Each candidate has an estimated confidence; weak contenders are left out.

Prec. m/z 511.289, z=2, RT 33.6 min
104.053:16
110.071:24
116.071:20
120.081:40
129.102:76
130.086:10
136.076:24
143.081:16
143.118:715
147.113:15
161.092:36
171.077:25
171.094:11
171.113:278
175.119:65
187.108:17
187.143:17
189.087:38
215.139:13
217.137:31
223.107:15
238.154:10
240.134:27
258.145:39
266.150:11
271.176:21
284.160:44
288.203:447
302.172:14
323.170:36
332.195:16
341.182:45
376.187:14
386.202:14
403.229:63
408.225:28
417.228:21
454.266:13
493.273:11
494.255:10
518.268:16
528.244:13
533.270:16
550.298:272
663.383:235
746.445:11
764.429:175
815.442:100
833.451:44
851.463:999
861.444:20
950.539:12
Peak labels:
175.119 → y1 +R
288.203 → y2 +L
403.229 → y3 +D
550.298 → y4 +F
663.383 → y5 +L
332.195 → y5++
764.429 → y6 +T
851.463 → y7 +S
950.539 → y8 +V
171.113 → b2 +AV
258.145 → b3 +S
271.176 → y2-NH3
386.202 → y3-NH3
533.270 → y4-NH3
833.451 → y7-H2O
417.228 → y7-H2O++
240.134 → b3-H2O
341.182 → b4-H2O
454.266 → b5-H2O
143.118 → a2
161.092 → internal ST-CO
171.077 → internal ST-H2O
187.108 → internal VS
187.143 → internal TL-CO
189.087 → internal ST
215.139 → internal TL
284.160 → internal STL-H2O
302.172 → internal STL
376.187 → internal LFD
120.081 → immonium F
Peptide matches: {"AVSTLFDLR": "99%"}
PTMs: none; Explained intensity: 88%; Cleavages seen: 8 of 8; Neutral mass: 1020.563 Da; Order not fixed by the main ion series: none

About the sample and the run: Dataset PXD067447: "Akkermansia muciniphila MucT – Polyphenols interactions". The sample was taken from Akkermansia muciniphila ATCC BAA-835. Sample details: strain: MucT (ATCC BAA-835); material: cells; medium: basal medium; treatment: vehicle control; time: 12 h. For digestion, trypsin was used. Fragment spectra were generated by HCD and measured on Orbitrap Exploris 480.